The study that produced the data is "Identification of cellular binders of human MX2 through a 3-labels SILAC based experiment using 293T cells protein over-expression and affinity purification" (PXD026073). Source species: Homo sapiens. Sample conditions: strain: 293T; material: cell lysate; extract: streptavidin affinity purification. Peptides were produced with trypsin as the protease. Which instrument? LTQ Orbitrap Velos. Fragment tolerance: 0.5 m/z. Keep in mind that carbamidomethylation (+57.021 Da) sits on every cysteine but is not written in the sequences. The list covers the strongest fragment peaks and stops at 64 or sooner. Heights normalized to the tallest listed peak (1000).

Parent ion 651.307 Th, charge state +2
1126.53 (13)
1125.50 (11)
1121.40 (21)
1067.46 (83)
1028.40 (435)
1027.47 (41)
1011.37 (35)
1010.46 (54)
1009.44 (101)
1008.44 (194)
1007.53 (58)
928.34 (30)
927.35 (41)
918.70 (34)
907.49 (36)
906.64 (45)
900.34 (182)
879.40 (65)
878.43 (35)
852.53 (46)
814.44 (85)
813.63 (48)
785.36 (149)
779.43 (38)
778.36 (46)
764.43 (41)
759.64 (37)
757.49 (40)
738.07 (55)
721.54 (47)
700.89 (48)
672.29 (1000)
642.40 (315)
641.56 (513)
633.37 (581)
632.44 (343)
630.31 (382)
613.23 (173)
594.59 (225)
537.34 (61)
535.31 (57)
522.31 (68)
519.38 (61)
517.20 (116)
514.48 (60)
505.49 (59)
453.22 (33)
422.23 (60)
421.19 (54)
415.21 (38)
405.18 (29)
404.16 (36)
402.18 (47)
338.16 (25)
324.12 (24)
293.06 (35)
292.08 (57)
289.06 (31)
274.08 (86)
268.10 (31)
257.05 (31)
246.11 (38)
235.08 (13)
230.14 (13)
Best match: LCQDLPCFSR(+6)
Estimated confidence: 99%
Runners-up: nothing close
Modifications: a heavy SILAC label on R10 | Bond coverage: 8 of 9 | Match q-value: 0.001 | Protein: Histone acetyltransferase type B catalytic subunit (HAT1, O14929) | Location: 293-302 | Precursor neutral mass: 1300.599 Da
Fragment ions:
1126.53 (13) [?]
1125.50 (11) [?]
1121.40 (21) [b9+]
1067.46 (83) [?]
1028.40 (435) [y8+]
1027.47 (41) [?]
1011.37 (35) [?]
1010.46 (54) [?]
1009.44 (101) [?]
1008.44 (194) [?]
1007.53 (58) [?]
928.34 (30) [?]
927.35 (41) [?]
918.70 (34) [?]
907.49 (36) [?]
906.64 (45) [?]
900.34 (182) [y7+]
879.40 (65) [?]
878.43 (35) [?]
852.53 (46) [?]
814.44 (85) [?]
813.63 (48) [?]
785.36 (149) [y6+]
779.43 (38) [?]
778.36 (46) [?]
764.43 (41) [?]
759.64 (37) [?]
757.49 (40) [?]
738.07 (55) [?]
721.54 (47) [?]
700.89 (48) [?]
672.29 (1000) [y5+]
642.40 (315) [?]
641.56 (513) [?]
633.37 (581) [?]
632.44 (343) [?]
630.31 (382) [b5+]
613.23 (173) [b5-NH3+]
594.59 (225) [y9++]
537.34 (61) [?]
535.31 (57) [?]
522.31 (68) [?]
519.38 (61) [?]
517.20 (116) [b4+]
514.48 (60) [?]
505.49 (59) [?]
453.22 (33) [?]
422.23 (60) [?]
421.19 (54) [?]
415.21 (38) [y3+]
405.18 (29) [?]
404.16 (36) [?]
402.18 (47) [b3+]
338.16 (25) [?]
324.12 (24) [?]
293.06 (35) [?]
292.08 (57) [?]
289.06 (31) [?]
274.08 (86) [b2+]
268.10 (31) [y2+]
257.05 (31) [?]
246.11 (38) [a2+]
235.08 (13) [?]
230.14 (13) [?]